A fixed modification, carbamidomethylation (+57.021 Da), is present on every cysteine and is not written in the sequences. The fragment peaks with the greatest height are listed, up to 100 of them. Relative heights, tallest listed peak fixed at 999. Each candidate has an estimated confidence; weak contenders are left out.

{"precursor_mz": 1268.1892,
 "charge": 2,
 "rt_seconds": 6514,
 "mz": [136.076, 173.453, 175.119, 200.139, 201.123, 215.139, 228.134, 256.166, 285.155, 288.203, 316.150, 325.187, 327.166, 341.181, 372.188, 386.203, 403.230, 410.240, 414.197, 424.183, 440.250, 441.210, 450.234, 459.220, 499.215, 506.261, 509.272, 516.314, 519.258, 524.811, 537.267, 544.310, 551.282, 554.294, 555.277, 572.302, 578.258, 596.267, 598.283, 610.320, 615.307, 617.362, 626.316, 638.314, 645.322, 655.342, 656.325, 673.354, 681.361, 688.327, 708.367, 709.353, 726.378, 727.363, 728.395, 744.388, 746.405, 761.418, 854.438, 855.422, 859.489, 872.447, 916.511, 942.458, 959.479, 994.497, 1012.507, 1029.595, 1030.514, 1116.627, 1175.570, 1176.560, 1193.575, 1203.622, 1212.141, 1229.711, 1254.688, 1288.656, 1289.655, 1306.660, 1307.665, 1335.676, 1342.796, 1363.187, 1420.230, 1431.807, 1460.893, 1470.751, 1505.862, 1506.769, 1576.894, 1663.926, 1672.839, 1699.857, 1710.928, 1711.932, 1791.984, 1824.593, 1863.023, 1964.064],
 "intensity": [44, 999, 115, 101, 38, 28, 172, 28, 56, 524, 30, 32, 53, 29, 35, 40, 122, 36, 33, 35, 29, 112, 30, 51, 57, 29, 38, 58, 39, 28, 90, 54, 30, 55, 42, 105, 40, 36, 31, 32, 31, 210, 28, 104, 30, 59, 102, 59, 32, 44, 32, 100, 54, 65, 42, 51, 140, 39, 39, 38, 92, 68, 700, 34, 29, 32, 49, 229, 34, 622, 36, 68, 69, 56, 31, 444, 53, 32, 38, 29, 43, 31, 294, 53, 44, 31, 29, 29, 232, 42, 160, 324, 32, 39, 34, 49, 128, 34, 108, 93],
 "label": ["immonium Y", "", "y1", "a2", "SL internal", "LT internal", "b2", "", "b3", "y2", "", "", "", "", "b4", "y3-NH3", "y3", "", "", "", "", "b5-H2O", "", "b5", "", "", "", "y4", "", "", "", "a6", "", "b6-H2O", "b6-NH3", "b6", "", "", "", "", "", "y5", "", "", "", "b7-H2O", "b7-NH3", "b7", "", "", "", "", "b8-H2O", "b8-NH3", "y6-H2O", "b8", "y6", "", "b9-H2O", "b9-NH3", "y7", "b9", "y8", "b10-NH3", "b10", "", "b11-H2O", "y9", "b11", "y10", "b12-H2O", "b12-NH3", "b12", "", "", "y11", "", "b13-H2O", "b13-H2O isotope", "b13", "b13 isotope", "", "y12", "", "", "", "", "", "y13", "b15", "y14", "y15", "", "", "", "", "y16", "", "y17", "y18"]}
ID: NLGSSLTAQSAYLLSLGLETLDLR [very high, 99%]
Modifications: none
Theoretical neutral mass: 2534.3592 Da
Bond coverage: 22 of 23
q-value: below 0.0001
Source protein: O-acetylhomoserine aminocarboxypropyltransferase (SMUL_3094, A0AA86AR99)
Residues: 254-277
Residues the ladder does not order: N1-L2

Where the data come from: The study covers Sulfurospirillum multivorans and Sulfurospirillum cavolei NBRC 109482. Recorded for this sample: material: cells; extract: crude extract, short SDS gel cleanup. The protease used was trypsin. Spectra were acquired by HCD fragmentation; the instrument was Orbitrap Fusion.